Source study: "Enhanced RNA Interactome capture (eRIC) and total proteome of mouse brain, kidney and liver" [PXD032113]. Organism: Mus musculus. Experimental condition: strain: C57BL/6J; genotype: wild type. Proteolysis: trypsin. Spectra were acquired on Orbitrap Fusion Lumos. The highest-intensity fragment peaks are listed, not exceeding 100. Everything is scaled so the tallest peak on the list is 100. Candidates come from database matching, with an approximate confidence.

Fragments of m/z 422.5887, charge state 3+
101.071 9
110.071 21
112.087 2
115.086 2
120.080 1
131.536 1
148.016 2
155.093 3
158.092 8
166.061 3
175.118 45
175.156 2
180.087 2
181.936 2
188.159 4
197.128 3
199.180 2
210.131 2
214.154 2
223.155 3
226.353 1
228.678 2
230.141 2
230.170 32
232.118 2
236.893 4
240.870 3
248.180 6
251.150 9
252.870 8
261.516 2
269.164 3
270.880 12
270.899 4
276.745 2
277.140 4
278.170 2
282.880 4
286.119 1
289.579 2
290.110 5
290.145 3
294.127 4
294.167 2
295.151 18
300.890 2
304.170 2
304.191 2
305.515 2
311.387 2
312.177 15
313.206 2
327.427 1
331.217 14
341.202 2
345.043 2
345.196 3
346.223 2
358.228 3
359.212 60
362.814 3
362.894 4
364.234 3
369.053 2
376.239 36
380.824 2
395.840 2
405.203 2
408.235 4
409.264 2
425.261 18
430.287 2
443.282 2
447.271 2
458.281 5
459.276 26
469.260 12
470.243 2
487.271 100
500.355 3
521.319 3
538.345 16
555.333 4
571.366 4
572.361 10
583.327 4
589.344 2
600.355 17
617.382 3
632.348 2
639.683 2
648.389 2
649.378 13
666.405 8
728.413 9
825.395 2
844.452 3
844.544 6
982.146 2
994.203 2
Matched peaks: 101.071 imm. Q, 110.071 imm. H, 112.087 imm. R-NH3, 158.092 y1-NH3, 175.118 y1, 223.155 internal LH-CO, 230.170 whole tag, 251.150 internal LH, 294.167 y2-H2O, 295.151 y2-NH3, 312.177 y2, 331.217 a1, 359.212 b1, 364.234 internal LLH, 408.235 y3-NH3, 425.261 y3, 459.276 a2, 469.260 b2-H2O, 470.243 b2-NH3, 487.271 b2, 521.319 y4-NH3, 538.345 y4, 572.361 a3, 583.327 b3-NH3, 600.355 b3, 649.378 y5-NH3, 666.405 y5, 728.413 b4
Candidate: (tmt)-EQIQLLHR (confidence 99%)
Elemental formula: C53[13C]4H97N16[15N]O15
Calculated mass: 1264.7455 Da
Bonds covered: 7 of 7
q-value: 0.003
Neutral mass: 1264.744 Da
Residues whose order the peaks leave open: none